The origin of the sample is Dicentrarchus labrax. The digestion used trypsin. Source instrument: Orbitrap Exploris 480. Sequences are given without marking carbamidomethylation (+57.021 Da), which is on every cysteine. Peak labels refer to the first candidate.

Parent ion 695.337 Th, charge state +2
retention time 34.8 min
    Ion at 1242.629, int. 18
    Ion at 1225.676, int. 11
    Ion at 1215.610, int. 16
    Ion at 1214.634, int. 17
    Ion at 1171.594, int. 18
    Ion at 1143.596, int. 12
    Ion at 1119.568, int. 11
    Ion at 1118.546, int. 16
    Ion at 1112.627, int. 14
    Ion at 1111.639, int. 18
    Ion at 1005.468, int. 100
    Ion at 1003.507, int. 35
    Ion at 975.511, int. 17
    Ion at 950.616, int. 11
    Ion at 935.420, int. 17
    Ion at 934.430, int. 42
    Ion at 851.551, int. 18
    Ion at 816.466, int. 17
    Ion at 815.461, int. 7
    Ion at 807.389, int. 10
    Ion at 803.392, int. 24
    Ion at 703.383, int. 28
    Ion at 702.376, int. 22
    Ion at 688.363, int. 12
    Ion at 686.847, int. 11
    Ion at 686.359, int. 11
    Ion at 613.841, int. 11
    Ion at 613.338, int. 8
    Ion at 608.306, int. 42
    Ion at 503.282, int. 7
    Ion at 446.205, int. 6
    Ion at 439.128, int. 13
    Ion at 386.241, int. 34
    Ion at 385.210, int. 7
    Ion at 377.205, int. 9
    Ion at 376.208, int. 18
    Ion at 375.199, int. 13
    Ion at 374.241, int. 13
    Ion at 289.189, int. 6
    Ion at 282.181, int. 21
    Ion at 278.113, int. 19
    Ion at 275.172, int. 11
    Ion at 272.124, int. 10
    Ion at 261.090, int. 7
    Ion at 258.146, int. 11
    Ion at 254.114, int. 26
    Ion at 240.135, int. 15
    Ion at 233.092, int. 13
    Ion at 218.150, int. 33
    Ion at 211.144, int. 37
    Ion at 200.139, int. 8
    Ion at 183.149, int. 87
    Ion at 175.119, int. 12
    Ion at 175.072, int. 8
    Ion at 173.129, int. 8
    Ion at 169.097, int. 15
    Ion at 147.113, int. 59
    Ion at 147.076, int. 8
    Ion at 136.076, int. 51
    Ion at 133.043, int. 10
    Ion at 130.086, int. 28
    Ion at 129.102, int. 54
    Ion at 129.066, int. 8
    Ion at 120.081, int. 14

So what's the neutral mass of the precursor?
Computed: 1388.659 Da. Method: (m/z − 1.00728) × 2.

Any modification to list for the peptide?
No reportable modification.

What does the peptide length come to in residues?
13 residues.

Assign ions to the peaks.
y1 +K: 147.113
y2 +Q: 275.172
y3 +V: 374.241
y4 +E: 503.282
y6 +NA: 688.363
y7 +D: 803.392
y8 +M: 934.430
y9 +A: 1005.468
y10 +I: 1118.546
y11 +P: 1215.610
y11²⁺: 608.306
b2 +SS: 175.072
b3 +P: 272.124
b4 +I: 385.210
y1-H2O: 129.102
y1-NH3: 130.086
y2-NH3: 258.146
b3-H2O: 254.114
a2: 147.076
int PIA: 282.181

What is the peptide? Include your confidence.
{"SSPIAMDNAEVQK": "99%"}